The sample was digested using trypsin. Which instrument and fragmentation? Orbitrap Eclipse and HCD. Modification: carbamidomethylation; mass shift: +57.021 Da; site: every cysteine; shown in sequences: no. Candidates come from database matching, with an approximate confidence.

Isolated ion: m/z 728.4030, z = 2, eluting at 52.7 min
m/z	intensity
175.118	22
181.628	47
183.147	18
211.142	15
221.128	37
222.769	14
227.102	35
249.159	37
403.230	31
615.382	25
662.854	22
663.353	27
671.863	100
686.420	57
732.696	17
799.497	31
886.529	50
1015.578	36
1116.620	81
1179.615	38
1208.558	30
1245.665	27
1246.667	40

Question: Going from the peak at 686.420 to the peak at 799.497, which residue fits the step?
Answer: Observed difference: 113.077. Matching residue: leucine or isoleucine (L/I). Residue mass: 113.084.

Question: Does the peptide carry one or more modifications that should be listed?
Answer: No, none to report.

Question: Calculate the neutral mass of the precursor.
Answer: 1454.791 Da = 2 × (m/z − 1.00728).

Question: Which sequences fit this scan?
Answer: LPETESLALVIDR, secure

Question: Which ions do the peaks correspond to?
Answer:
y1	175.118
a2	183.147
b2	211.142
PE internal	227.102
y3	403.230
y5	615.382
y12-H2O++	662.854
y12-NH3++	663.353
y12++	671.863
y6	686.420
y7	799.497
y8	886.529
y9	1015.578
y10	1116.620
y11	1245.665
y11 13C	1246.667

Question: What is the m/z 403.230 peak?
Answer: m/z 403.230 is identified as y3, representing the last 3 residues (IDR), charge 1+.

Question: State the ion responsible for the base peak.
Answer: m/z 671.863: y12++, the last 12 residues (PETESLALVIDR), charge 2+.

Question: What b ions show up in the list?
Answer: b2.

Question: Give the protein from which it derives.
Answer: Phosphoglycerate mutase 1 (GPM1, P00950), residues 146 to 158.